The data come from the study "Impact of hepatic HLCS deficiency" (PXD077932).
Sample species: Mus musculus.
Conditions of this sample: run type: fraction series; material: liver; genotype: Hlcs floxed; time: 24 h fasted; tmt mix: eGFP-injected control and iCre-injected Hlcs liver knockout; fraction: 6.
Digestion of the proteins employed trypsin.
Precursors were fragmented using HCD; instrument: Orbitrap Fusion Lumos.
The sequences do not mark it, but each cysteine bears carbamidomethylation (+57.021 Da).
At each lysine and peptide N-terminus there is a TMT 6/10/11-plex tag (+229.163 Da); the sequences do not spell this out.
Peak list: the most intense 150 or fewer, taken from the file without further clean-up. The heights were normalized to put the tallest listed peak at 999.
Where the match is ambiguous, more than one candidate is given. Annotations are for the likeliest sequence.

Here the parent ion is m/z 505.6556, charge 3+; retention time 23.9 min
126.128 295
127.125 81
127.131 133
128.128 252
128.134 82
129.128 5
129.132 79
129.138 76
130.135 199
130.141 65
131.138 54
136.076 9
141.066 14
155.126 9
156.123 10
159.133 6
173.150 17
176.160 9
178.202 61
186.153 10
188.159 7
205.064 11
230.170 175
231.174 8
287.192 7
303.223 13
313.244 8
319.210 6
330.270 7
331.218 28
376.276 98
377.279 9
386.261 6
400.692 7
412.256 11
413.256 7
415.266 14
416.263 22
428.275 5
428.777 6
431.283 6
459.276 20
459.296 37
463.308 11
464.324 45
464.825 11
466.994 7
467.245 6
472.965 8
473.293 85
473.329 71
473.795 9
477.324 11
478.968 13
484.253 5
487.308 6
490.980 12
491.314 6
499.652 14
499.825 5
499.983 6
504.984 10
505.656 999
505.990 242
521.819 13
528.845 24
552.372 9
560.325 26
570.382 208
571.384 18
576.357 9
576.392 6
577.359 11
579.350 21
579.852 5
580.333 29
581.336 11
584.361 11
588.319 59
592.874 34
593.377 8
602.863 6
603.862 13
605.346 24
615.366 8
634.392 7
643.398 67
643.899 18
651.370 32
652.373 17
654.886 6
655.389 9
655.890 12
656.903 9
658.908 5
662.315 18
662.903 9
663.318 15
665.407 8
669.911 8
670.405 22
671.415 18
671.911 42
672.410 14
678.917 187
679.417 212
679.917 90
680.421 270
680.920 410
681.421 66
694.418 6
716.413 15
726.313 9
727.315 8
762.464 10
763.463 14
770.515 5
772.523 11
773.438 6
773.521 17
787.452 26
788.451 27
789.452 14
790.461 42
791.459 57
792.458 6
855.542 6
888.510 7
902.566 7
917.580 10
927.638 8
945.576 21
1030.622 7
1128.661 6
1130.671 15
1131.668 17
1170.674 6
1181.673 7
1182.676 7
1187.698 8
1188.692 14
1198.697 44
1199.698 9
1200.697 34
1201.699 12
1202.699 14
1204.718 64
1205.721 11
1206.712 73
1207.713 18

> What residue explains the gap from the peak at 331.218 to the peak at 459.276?
The peaks are 128.058 apart, matching glutamine (Q) with residue mass 128.059.

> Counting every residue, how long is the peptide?
7 amino acid residues.

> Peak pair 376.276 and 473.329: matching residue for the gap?
The residue matching the gap of 97.053 is proline (P), residue mass 97.053.

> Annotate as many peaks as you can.
y1 = 376.276, y2 = 473.329, y3 = 570.382, y4 = 927.638, y4++ = 464.324, y5++ = 528.845, y6++ = 592.874, b1 = 331.218, b2 = 459.276, b3 = 588.319, b4 = 945.576, b4++ = 473.293, b5++ = 521.819, y3-H2O = 552.372, y6-NH3++ = 584.361, a1 = 303.223, a2 = 431.283, a3 = 560.325, a4 = 917.580, prec-H2O+++ = 499.652, prec+++ = 505.656, int. QEK = 615.366, intact tag = 230.170, reporter ion = 126.128, reporter ion = 127.125, reporter ion = 127.131, reporter ion = 128.128, reporter ion = 128.134, reporter ion = 129.128, reporter ion = 129.132, reporter ion = 129.138, reporter ion = 130.135, reporter ion = 130.141, reporter ion = 131.138, intact tag isotope = 231.174, y1 isotope = 377.279, y4++ isotope = 464.825, b4++ isotope = 473.795, prec-H2O+++ isotope = 499.983, prec+++ isotope = 505.990, y3 isotope = 571.384, y6++ isotope = 593.377

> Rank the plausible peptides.
TQEKPPK, 0.99

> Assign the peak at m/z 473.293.
The peak at m/z 473.293 belongs to b4++, i.e. the first 4 residues (TQEK), charge 2+.

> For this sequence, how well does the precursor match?
Against the calculated m/z of 505.6552, the error is +0.9 ppm.

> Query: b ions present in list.
b1, b2, b3, b4 and b5.